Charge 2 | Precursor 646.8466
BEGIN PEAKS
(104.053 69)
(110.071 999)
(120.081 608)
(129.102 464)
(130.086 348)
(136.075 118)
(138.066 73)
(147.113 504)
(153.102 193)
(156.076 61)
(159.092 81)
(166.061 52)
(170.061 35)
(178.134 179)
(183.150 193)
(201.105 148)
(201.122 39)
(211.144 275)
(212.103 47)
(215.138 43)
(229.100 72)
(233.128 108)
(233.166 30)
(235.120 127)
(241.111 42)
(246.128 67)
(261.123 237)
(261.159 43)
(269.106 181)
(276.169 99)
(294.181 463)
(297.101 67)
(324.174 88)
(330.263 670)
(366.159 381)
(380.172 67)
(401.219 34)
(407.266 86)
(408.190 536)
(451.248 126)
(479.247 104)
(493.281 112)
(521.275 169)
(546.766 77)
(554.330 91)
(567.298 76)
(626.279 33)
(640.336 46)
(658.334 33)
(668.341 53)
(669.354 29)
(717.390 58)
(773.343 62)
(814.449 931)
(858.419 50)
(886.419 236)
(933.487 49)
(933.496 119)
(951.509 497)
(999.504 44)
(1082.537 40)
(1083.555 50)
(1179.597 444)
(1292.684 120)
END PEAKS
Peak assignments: 147.113 y1 +K, 294.181 y2 +F, 407.266 y3 +I, 554.330 y4 +F, 717.390 y5 +Y, 814.449 y6 +P, 951.509 y7 +H, 1082.537 y8 +M, 1179.597 y9 +P, 211.144 b2 +LP, 479.247 b4 +MH, 886.419 b7 +PYF, 999.504 b8 +I, 129.102 y1-H2O, 130.086 y1-NH3, 276.169 y2-H2O, 324.174 b3-H2O, 183.150 a2, 451.248 a4, 1292.684 parent, 201.105 internal PM-CO, 229.100 internal PM, 233.128 internal PY-CO, 233.166 internal FI-CO, 235.120 internal HP, 241.111 internal MH-CO, 261.123 internal PY, 261.159 internal FI, 269.106 internal MH, 366.159 internal PMH, 408.190 internal PYF, 521.275 internal PYFI, 668.341 internal PYFIF, 773.343 internal PMHPYF, 104.053 M immonium, 110.071 H immonium, 120.081 F immonium, 136.075 Y immonium
Interpretation: LPMHPYFIFK [high]
Mods: none
Formula: C66H93N13O12S
Theoretical neutral mass: 1291.6787 Da
Cleavages seen: 9 of 9
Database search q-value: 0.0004
Protein: Cytochrome b (DASC09_054700, A0AAV5QX92)
Position in protein: 32-41
Residues the ladder does not order: none

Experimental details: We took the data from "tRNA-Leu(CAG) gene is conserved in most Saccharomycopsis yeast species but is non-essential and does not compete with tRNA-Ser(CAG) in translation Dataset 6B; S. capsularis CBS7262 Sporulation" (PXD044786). The sample was prepared from Saccharomycopsis capsularis. Conditions of this sample: strain: CBS7262; material: cells; treatment: sporulation conditions; medium: YM agar; time: 24 days at 25°C. The protease here was trypsin. Acquired on Q Exactive. Peaks come from MaxQuant's processed lists, in which most multiply charged fragments are given as 1+.